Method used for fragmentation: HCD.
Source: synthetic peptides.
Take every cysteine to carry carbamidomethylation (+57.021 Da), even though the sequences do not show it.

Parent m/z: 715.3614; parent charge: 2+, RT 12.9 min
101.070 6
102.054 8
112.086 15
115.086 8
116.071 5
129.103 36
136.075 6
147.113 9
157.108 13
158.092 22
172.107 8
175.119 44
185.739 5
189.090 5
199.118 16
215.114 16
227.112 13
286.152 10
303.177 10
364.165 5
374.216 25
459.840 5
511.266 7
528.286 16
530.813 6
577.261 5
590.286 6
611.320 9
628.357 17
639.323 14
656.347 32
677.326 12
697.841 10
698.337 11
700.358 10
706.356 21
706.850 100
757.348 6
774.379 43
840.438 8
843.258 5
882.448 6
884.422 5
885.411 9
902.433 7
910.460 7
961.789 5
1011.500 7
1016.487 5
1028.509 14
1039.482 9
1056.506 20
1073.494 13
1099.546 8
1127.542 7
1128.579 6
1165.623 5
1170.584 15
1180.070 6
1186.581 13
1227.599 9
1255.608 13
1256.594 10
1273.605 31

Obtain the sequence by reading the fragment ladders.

Precursor (2+) at m/z 715.3614: neutral mass 1428.708 Da.

y fragments, read from the C-terminus, starting with one water and one proton (19.018):
y1 175.119: +156.101 = R
y 303.177: +128.058 = a gap that could be Q, or A + G
y 374.216: +71.039 = A
y 590.286: +216.070 = a gap that could be D + T, or E + S
y 677.326: +87.040 = S
y 774.379: +97.053 = P
y 902.433: +128.054 = Q
y 1016.487: +114.054 = N
y 1073.494: +57.007 = G
y 1186.581: +113.087 = L/I
y 1273.605: +87.024 = S
Subtract the last y ion from the whole peptide (MH+): 156.11 = R

b series from the N-terminal end, starting value H+ (1.007):
b 528.286: +527.279 = an unassigned stretch
b 656.347: +128.061 = Q
b 840.438: +184.091 = a gap that could be P + S
b 1056.506: +216.068 = a gap that could be D + T, or E + S
b 1127.542: +71.036 = A
b 1255.608: +128.066 = a gap that could be Q, or A + G
From: last b ion; to: whole peptide (MH+ - H2O); difference: 156.10 = R

From these steps alone: RSLGNQPS<gap 216.068>A<gap 128.066>R. Any L could be I.

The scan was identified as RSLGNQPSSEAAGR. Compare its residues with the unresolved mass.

216.068 = SE (calculated 216.075)
128.066 = AG (calculated 128.059)
Whole peptide: calculated 1428.707 Da, measured 1428.708.

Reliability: 99%
Ion assignments: immonium Q 101.070 | immonium E 102.054 | immonium R-NH3 112.086 | y1-H2O 157.108 | y1-NH3 158.092 | y1 175.119 | y2-NH3 215.114 | b2-NH3 227.112 | y3-NH3 286.152 | y3 303.177 | y4 374.216 | b5-NH3 511.266 | b5 528.286 | y6 590.286 | a6 628.357 | b6-NH3 639.323 | b6 656.347 | y7 677.326 | p-H2O 2+ 706.356 | p-NH3 2+ 706.850 | y8-NH3 757.348 | y8 774.379 | b8 840.438 | y9-H2O 884.422 | y9-NH3 885.411 | y9 902.433 | y10 1016.487 | a10 1028.509 | b10-NH3 1039.482 | b10 1056.506 | y11 1073.494 | a11 1099.546 | b11 1127.542 | y12 1186.581 | a13 1227.599 | b13 1255.608 | y13-NH3 1256.594 | y13 1273.605